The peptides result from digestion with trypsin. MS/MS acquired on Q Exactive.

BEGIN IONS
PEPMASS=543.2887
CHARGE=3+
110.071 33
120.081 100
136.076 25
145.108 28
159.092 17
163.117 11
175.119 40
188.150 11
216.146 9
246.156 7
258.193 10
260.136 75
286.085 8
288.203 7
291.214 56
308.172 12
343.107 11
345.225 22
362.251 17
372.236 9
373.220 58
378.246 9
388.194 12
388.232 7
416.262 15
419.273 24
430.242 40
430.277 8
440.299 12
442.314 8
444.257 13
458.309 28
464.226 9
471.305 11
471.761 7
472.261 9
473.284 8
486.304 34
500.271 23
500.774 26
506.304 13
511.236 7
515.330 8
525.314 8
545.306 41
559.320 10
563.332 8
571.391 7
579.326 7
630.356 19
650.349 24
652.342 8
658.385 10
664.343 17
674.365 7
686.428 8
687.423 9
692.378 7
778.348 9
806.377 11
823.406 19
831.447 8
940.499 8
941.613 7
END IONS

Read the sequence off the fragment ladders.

From precursor m/z 543.2887 and charge 3+, the neutral mass comes to 1626.844 Da.

Beginning at water plus a proton (19.018), read the y ions from the C-terminus:
y1 175.119: +156.101 = R
y2 288.203: +113.084 = L/I
y ion 652.342: +364.139 = a stretch that the mass alone does not identify
y ion 823.406: +171.064 = a gap (could be G + N, in either order)
What remains between the final y ion and the whole peptide (MH+)? 804.45 = a stretch that the mass alone does not identify

b fragments, read from the N-terminus, starting with one proton (1.007):
b1 246.156: +245.149 = T with the terminal +144.10
b2 345.225: +99.069 = V
b3 416.262: +71.037 = A
b4 545.306: +129.044 = E
b5 658.385: +113.079 = L/I

From b 658.385, y 823.406 and the neutral mass: 147.07 = F

What the steps support is (itraq4)-TVAELF[gap 171.064][gap 364.139]LR; they leave the rest open. Leu and Ile weigh the same, so both are written L.

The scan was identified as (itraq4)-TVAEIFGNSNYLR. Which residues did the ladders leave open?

The gap of 171.064 is GN, calculated 171.064.
The gap of 364.139 is SNY, calculated 364.138.
The whole peptide comes to 1626.849 Da, against 1626.844 measured.

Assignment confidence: 99%
Fragment matches: 120.081 -> imm(F) | 136.076 -> imm(Y) | 145.108 -> cleaved tag | 175.119 -> y1 | 246.156 -> b1 | 288.203 -> y2 | 345.225 -> b2 | 416.262 -> b3 | 545.306 -> b4 | 652.342 -> y5 | 658.385 -> b5 | 806.377 -> y7-NH3 | 823.406 -> y7